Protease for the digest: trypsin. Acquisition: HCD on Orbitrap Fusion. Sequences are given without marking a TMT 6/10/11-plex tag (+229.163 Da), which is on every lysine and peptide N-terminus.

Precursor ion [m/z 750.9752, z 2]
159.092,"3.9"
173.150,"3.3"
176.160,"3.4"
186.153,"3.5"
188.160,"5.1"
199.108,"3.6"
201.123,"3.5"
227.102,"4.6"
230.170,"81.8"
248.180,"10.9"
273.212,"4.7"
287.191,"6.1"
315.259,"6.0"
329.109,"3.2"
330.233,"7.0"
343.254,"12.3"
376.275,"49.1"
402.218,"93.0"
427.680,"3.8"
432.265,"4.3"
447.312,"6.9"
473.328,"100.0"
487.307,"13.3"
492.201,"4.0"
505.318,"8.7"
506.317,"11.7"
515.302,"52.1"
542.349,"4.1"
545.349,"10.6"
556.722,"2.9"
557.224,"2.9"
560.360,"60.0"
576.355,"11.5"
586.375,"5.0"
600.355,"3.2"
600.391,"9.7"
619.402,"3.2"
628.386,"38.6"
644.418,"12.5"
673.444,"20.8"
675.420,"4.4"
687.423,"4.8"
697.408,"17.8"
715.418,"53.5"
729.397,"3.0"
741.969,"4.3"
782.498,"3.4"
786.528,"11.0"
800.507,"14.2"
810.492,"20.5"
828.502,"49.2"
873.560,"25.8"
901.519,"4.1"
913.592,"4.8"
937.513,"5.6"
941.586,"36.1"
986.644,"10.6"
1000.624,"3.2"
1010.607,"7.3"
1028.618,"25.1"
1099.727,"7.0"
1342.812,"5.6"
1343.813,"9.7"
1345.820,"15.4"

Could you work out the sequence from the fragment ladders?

Taking the precursor at m/z 750.9752 with its charge of 2+, we get a neutral mass of 1499.936 Da.

In the y series, reading runs from the C-terminus and begins at water plus a proton (19.018):
y1 376.275: +357.257 = K(+229.16)
y2 473.328: +97.053 = P
y3 560.360: +87.032 = S
y4 673.444: +113.084 = L/I
y5 786.528: +113.084 = L/I
y6 873.560: +87.032 = S
y7 986.644: +113.084 = L/I
y8 1099.727: +113.083 = L/I
Intact peptide (MH+) less the final y ion: 401.22 = maybe D + G, after taking off the terminal +229.16; order not shown

The b series is read from the N-terminus and starts from a proton (1.007):
b1 287.191: +286.184 = G with the terminal +229.16
b2 402.218: +115.027 = D
b3 515.302: +113.084 = L/I
b4 628.386: +113.084 = L/I
b5 715.418: +87.032 = S
b6 828.502: +113.084 = L/I
b7 941.586: +113.084 = L/I
b8 1028.618: +87.032 = S
The last b ion falls 454.31 short of MH+ minus water, which corresponds to maybe K(+229.16) + P; order not shown

The peptide that matches is GDIISLISPK, with a calculated mass of 1499.933 Da. The masses do not tell L from I, so that choice is not read from the ladders.

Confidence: secure, 99%
Assignments:
- IS internal, 201.123
- intact tag, 230.170
- b1, 287.191
- y1, 376.275
- b2, 402.218
- y2, 473.328
- a3, 487.307
- b3, 515.302
- y3-H2O, 542.349
- y3, 560.360
- a4, 600.391
- b4, 628.386
- y4, 673.444
- a5, 687.423
- b5-H2O, 697.408
- b5, 715.418
- p-H2O++, 741.969
- y5, 786.528
- a6, 800.507
- b6-H2O, 810.492
- b6, 828.502
- y6, 873.560
- a7, 913.592
- b7, 941.586
- y7, 986.644
- a8, 1000.624
- b8-H2O, 1010.607
- b8, 1028.618
- y8, 1099.727